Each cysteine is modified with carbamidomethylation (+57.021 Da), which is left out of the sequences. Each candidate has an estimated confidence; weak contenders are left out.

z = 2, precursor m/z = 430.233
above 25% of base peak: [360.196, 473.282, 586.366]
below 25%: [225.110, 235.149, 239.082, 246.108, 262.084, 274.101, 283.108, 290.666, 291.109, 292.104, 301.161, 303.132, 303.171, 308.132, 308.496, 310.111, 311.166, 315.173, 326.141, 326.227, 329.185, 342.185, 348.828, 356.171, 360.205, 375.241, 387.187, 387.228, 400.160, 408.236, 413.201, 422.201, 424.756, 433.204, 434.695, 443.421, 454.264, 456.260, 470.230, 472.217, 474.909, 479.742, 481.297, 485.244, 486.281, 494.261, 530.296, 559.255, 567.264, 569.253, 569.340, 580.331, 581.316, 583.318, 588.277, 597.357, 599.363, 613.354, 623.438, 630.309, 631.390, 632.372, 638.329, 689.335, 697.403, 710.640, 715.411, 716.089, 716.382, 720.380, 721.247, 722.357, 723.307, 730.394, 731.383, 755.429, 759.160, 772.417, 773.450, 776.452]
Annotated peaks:
360.196 y3
473.282 y4
586.366 y5
715.411 y6
772.417 y7
274.101 b3
387.187 b4
456.260 y4-NH3
569.340 y5-NH3
697.403 y6-H2O
246.108 a3
Best candidate: SGELLGQR - 0.99
Modifications: none; Molecular formula: C35H62N12O13; Monoisotopic mass: 858.4559 Da; Intensity explained: 39%; Neutral mass: 858.451 Da

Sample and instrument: This one is from Flavobacterium johnsoniae. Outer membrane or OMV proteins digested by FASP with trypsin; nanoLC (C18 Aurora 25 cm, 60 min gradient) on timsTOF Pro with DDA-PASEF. Conditions of this sample: medium: CYE medium. The peptides come from proteins digested with trypsin. The data come from timsTOF Pro.